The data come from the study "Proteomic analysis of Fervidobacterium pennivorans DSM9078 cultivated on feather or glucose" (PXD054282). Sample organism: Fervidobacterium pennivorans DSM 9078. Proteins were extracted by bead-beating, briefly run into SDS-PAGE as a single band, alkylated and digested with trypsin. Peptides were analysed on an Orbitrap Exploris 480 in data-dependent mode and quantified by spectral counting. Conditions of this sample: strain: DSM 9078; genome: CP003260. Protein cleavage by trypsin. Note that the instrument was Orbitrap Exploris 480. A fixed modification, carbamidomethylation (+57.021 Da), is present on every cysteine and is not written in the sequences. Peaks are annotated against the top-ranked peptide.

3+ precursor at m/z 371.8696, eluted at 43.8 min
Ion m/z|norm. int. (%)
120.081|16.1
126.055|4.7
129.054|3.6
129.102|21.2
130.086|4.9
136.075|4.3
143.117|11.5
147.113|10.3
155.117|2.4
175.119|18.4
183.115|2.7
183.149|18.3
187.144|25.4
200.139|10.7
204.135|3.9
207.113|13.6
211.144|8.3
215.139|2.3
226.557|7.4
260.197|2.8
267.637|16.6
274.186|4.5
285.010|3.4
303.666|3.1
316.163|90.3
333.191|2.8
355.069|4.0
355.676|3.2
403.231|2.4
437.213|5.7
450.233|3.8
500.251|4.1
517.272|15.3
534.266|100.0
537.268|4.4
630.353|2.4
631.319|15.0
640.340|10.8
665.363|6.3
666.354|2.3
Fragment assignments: y1 at 147.11, y4 at 537.27, y5 at 665.36, y7²⁺ at 450.23, b2 at 215.14, y1-H2O at 129.10, y1-NH3 at 130.09, a2 at 187.14, Imm-F at 120.08
Proposed peptides:
  TISFKDFQK (0.99)
Theoretical neutral mass: 1112.5866 Da; Mass error: +0.3 ppm; Bonds covered: 4 of 8; Protein match: Tail specific protease domain-containing protein (Ferpe_0576, H9UB15); Residues: 200-208; Observed mass: 1112.587 Da; Order taken from the database: T1-I2, S3-F4, D6-Q8